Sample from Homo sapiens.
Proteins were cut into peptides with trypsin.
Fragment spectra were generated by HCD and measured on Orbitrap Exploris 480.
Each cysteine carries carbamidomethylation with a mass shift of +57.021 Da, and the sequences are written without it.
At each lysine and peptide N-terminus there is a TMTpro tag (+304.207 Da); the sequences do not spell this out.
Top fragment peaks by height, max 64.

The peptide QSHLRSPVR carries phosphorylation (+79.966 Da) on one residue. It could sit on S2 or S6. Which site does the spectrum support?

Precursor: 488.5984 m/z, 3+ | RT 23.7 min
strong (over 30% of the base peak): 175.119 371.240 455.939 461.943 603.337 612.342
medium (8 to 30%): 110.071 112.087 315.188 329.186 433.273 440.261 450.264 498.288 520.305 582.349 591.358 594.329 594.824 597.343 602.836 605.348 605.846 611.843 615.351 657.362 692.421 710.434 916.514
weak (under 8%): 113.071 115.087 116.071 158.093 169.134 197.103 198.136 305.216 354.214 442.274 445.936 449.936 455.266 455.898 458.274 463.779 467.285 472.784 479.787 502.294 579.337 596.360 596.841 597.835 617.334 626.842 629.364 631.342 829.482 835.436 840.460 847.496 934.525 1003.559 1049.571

Position of the modification: S6. Written out: QSHLRS[Phospho]PVR. Compatible with b3^2 at 329.186, b2 at 520.305 and b3 at 657.362: S6. Not compatible: S2.

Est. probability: 99%
Fragment assignments: {"175.119": "y1", "455.939": "precursor-H3PO4^3", "371.240": "y3", "498.288": "b6-H3PO4^2", "110.071": "imm H", "112.087": "imm R-NH3", "520.305": "b2", "329.186": "b3^2", "440.261": "y4-H3PO4", "657.362": "b3", "433.273": "b1", "158.093": "y1-NH3", "463.779": "b5^2", "596.360": "y5-H3PO4", "629.364": "a3", "455.266": "b5-NH3^2", "354.214": "y3-NH3", "502.294": "b2-H2O", "305.216": "cleaved tag"}